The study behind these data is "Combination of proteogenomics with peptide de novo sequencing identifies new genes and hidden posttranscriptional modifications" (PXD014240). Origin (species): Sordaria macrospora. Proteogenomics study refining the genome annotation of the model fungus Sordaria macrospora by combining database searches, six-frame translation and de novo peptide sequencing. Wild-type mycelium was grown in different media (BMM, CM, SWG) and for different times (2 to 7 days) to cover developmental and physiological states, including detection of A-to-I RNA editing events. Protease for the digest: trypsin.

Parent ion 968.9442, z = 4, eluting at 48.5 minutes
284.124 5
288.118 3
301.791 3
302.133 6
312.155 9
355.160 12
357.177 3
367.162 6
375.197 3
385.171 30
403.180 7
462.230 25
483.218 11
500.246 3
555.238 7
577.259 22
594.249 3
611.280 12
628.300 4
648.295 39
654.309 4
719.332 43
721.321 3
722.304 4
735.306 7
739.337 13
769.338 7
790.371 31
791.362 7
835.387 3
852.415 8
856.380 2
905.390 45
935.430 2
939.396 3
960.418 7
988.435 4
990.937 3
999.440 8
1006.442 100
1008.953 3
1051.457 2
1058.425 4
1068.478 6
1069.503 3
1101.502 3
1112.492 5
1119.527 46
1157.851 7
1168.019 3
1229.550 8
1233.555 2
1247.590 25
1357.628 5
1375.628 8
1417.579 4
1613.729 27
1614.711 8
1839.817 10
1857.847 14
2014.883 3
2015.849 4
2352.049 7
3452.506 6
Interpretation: AETTPVDNEVDSSDADKQLPEQQQQLTDAAADSAER (prob. 90%)
Chemical formula: C156H250N46O69; Theoretical neutral mass: 3871.7468 Da; Explained intensity: 83%; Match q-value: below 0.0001; Protein match: Uncharacterized protein (SMACR_08204, A0A8S8ZES2); Species: Sordaria macrospora
Marked peaks: [(284.124, "b(3)-H2O"), (288.118, "int. TDA"), (302.133, "b(3)"), (312.155, "int. PVD"), (355.160, "int. PEQ"), (375.197, "y(3)"), (385.171, "b(4)-H2O"), (403.180, "b(4)"), (462.230, "y(4)"), (483.218, "int. PEQQ"), (555.238, "int. PVDNE"), (577.259, "y(5)"), (611.280, "int. PEQQQ"), (648.295, "y(6)"), (654.309, "int. PVDNEV"), (719.332, "y(7)"), (739.337, "int. PEQQQQ"), (790.371, "y(8)"), (905.390, "y(9)"), (939.396, "b(9)-H2O"), (988.435, "y(10)-H2O"), (999.440, "b(19)-H2O++"), (1006.442, "y(10)"), (1101.502, "y(11)-H2O"), (1112.492, "b(21)-H2O++"), (1119.527, "y(11)"), (1247.590, "y(12)"), (1357.628, "y(13)-H2O"), (1375.628, "y(13)"), (1613.729, "y(15)-H2O"), (1614.711, "y(15)-NH3"), (1839.817, "y(17)-H2O"), (1857.847, "y(17)"), (2352.049, "b(22)-H2O"), (3452.506, "y(32)-H2O")]